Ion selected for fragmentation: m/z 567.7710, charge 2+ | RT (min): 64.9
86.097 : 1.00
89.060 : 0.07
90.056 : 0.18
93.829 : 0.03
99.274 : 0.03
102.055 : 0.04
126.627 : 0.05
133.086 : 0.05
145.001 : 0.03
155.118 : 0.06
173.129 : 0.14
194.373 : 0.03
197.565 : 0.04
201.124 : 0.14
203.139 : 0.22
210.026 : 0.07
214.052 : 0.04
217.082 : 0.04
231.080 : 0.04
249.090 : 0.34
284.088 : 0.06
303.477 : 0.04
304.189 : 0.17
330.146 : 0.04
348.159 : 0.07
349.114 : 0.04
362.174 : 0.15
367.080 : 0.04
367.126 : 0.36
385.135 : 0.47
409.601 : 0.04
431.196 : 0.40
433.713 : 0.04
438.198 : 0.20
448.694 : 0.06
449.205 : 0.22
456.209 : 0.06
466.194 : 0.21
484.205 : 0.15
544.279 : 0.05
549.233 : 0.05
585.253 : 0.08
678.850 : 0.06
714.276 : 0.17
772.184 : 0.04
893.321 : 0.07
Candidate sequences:
- [Gln->pyro-Glu]-QGDTVTM[Oxidation]ISLA | 0.99
Precursor mass error: +0.0 ppm; Share of listed intensity explained: 69%; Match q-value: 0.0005; From protein: Phycobilisome 32.1 kDa linker polypeptide, phycocyanin-associated, rod 2 (cpcC2, P73204); Neutral mass: 1133.527 Da; Residues whose order the peaks leave open: Q1-D3, M7-S9
Peak annotations:
y(1)	90.056
y(2)	203.139
b(3)	284.088
b(4)	385.135
b(5)	484.205
b(6)	585.253
b(4)-18	367.126
b(5)-18	466.194
b(7)-18	714.276
a(5)	456.209
int TV-28	173.129
int TV	201.124
int DT	217.082
int TM[Oxidation]-18	231.080
int TM[Oxidation]	249.090
int VTM[Oxidation]-18	330.146
int VTM[Oxidation]	348.159
int TM[Oxidation]I	362.174
int TVTM[Oxidation]	449.205
immonium L/I	86.097

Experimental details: Origin (species): Synechocystis sp. PCC 6803 substr. GT-I. Conditions of this sample: strain: PCC 6803 substrain GT-I; material: cells; medium: BG-11; setting: turbidostat photobioreactor, artificial day-night light regime, 7% CO2. Peptides were generated by digestion with trypsin. Fragmentation: HCD; instrument: Q Exactive HF.